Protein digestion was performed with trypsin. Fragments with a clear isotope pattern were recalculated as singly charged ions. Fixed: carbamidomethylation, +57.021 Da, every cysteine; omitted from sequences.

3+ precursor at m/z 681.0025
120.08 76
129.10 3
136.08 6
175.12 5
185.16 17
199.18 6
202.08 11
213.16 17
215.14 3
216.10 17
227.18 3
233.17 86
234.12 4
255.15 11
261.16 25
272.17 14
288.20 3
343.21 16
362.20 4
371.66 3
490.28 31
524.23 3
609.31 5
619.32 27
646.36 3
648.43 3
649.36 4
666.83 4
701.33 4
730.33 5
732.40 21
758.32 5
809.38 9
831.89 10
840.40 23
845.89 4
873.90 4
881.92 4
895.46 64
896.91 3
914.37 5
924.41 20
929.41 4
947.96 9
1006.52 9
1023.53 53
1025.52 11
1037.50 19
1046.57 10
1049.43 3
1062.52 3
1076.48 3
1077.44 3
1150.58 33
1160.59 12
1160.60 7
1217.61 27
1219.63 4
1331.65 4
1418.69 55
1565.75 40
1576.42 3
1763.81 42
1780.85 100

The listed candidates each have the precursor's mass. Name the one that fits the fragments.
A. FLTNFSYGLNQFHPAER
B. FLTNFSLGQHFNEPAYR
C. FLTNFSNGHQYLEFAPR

Answer: C
Tally of matched b and y ions: 9 for A, 8 for B and 18 for C.

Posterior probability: 99%
Annotation:
y1: 175.12
y2: 272.17
y3: 343.21
y4: 490.28
y5: 619.32
y6: 732.40
y7: 895.46
y8: 1023.53
y9: 1160.59
y10: 1217.61
y10++: 609.31
y11: 1331.65
y12: 1418.69
y13: 1565.75
y14++: 840.40
y15: 1780.85
b2: 261.16
b3: 362.20
y2-NH3: 255.15
y12-NH3++: 701.33
y14-NH3++: 831.89
y15-NH3: 1763.81
y15-H2O++: 881.92
a2: 233.17
int(SN): 202.08
int(LT): 215.14
int(TN): 216.10
imm F: 120.08
imm Y: 136.08